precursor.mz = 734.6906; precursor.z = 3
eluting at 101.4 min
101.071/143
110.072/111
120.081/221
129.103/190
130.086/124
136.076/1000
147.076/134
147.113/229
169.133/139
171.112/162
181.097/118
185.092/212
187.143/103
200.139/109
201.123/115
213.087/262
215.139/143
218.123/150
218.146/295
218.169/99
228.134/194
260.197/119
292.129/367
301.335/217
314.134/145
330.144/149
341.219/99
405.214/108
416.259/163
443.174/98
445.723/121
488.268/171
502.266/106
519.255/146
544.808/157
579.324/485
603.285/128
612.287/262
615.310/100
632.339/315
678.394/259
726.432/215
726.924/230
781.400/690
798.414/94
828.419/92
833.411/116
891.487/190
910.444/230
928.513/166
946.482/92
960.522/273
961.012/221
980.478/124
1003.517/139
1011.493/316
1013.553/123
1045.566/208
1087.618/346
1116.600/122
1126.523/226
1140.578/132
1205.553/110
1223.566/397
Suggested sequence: YQLNLPSYPDTECVYRLQ
Assignment confidence: 0.99
Calculated mass: 2201.0463 Da | Cleavages seen: 13 of 17 | Protein's organism: Mus musculus
Annotation:
147.076 y1
416.259 y3
579.324 y4
678.394 y5
781.400 y6
910.444 y7
1011.493 y8
1126.523 y9
1223.566 y10
612.287 y10(2+)
292.129 b2
405.214 b3
519.255 b4
632.339 b5
1205.553 y10-18
603.285 y10-18(2+)
615.310 b5-17
798.414 b7-18
185.092 internal PS
200.139 internal LN-28
213.087 internal PD
228.134 internal LN
314.134 internal PDT
341.219 internal LNL
443.174 internal PDTE
101.071 Imm-Q
136.076 Imm-Y

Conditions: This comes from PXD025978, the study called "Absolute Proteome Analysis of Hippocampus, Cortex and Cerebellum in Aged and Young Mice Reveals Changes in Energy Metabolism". This one is from Mus musculus. Sample details: strain: C57BL/10J; extract: SDS lysate, MED FASP LysC and trypsin digest. Digested with trypsin. Spectra from Q Exactive HF, fragmentation method HCD.